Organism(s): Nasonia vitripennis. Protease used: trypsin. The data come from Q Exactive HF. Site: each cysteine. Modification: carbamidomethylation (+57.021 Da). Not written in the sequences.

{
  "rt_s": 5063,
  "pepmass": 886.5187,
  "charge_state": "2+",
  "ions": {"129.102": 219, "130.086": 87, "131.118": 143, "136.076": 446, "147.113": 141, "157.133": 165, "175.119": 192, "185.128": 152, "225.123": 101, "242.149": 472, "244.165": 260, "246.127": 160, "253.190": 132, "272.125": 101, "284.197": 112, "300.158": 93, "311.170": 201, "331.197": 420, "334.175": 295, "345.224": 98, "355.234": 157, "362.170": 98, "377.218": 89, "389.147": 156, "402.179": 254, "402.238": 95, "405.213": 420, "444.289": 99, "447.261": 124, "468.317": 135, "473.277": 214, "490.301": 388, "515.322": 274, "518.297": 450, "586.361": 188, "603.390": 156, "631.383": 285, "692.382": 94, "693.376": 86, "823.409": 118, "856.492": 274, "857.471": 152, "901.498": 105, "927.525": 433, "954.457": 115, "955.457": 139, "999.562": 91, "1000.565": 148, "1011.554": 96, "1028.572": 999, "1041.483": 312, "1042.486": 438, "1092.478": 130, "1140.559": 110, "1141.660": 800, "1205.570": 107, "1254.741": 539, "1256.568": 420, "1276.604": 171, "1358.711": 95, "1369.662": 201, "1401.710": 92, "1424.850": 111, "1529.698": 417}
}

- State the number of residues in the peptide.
  Its length is 17 residues.

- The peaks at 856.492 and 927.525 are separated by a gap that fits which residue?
  The spacing comes out at 71.033. That corresponds to alanine (A), residue mass 71.037.

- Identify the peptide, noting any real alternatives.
  * ALYGLLLTANNIALSPK (almost certain, 99%)

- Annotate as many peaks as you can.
  y1-H2O (129.102), y1-NH3 (130.086), Y immonium (136.076), y1 (147.113), a2 (157.133), b2 (185.128), y2 (244.165), GLL internal (284.197), y3 (331.197), LYG internal (334.175), a4 (377.218), b4 (405.213), LYGL internal (447.261), a5 (490.301), y5 (515.322), b5 (518.297), a6 (603.390), b6 (631.383), y8 (856.492), y9 (927.525), y10-NH3 (1011.554), y10 (1028.572), y11 (1141.660), y12 (1254.741), y14 (1424.850)

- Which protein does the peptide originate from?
  ER membrane protein complex subunit 2 (100119539, A0A7M7G4M1), residues 226 to 242.